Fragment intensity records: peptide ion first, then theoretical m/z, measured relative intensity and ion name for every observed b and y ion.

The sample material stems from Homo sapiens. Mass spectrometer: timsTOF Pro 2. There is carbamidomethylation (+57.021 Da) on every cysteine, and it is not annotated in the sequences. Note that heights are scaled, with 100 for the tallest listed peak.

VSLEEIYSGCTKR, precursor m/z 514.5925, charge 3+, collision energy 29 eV
300.192/78 = b3, 354.677/42 = y6^2, 404.262/70 = y3, 429.234/22 = b4, 436.208/81 = y7^2, 492.750/30 = y8^2, 557.271/22 = y9^2, 564.292/11 = y4
621.314/25 = y5, 621.793/12 = y10^2, 671.361/10 = b6, 708.346/100 = y6, 721.851/60 = y12^2, 871.409/59 = y7, 984.493/33 = y8, 1113.536/44 = y9
1242.578/10 = y10

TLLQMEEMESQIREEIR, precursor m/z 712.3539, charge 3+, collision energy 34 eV
215.139/18 = b2, 288.203/20 = y2, 328.223/40 = b3, 417.246/55 = y3, 456.282/24 = b4, 472.270/57 = y7^2, 515.786/41 = y8^2, 546.288/18 = y4
580.307/61 = y9^2, 645.827/39 = y10^2, 710.348/29 = y11^2, 774.870/20 = y12^2, 840.390/100 = y13^2, 904.419/83 = y14^2, 960.961/36 = y15^2, 1017.503/46 = y16^2

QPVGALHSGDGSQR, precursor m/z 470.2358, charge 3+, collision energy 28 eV
325.187/15 = b3, 352.198/13 = b7^2, 390.210/31 = y3, 422.189/100 = y8^2, 447.231/49 = y4, 478.731/49 = y9^2, 514.249/22 = y10^2, 542.760/70 = y11^2
562.258/18 = y5, 592.294/27 = y12^2, 619.279/52 = y6, 706.311/70 = y7, 843.370/35 = y8, 956.454/11 = y9, 1027.492/12 = y10, 1084.513/9 = y11

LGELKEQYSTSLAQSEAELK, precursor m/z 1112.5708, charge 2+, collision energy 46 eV
300.155/56 = b3, 413.239/44 = b4, 670.377/70 = b6, 676.351/100 = y6, 798.436/88 = b7, 804.410/35 = y7, 875.447/65 = y8, 961.499/17 = b8
988.531/68 = y9, 1048.531/44 = b9, 1263.643/15 = y12, 1683.807/64 = y15

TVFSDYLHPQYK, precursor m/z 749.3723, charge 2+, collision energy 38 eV
438.235/87 = y3, 535.287/80 = y4, 672.346/20 = y5, 948.494/41 = y7, 963.457/20 = b8, 1063.521/20 = y8, 1150.553/100 = y9, 1297.621/19 = y10

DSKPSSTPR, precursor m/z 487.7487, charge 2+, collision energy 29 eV
272.172/39 = y2, 373.219/48 = y3, 460.251/43 = y4, 547.283/19 = y5, 644.336/100 = y6, 772.431/27 = y7

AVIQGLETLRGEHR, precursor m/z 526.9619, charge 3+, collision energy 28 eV
284.197/32 = b3, 312.178/25 = y2, 327.675/6 = y5^2, 384.217/22 = y6^2, 434.741/39 = y7^2, 441.220/9 = y3, 498.242/14 = y4, 499.262/7 = y8^2
555.804/18 = y9^2, 584.315/100 = y10^2, 648.344/60 = y11^2, 704.886/31 = y12^2, 1167.623/13 = y10

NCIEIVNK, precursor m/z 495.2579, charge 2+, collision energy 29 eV
261.156/13 = y2, 360.224/100 = y3, 388.165/13 = b3, 473.308/16 = y4, 517.208/66 = b4, 602.351/91 = y5, 715.435/33 = y6

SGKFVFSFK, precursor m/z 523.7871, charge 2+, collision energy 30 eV
294.181/48 = y2, 381.213/43 = y3, 420.224/30 = b4, 528.282/100 = y4, 627.350/87 = y5, 666.361/16 = b6, 753.393/33 = b7, 774.419/30 = y6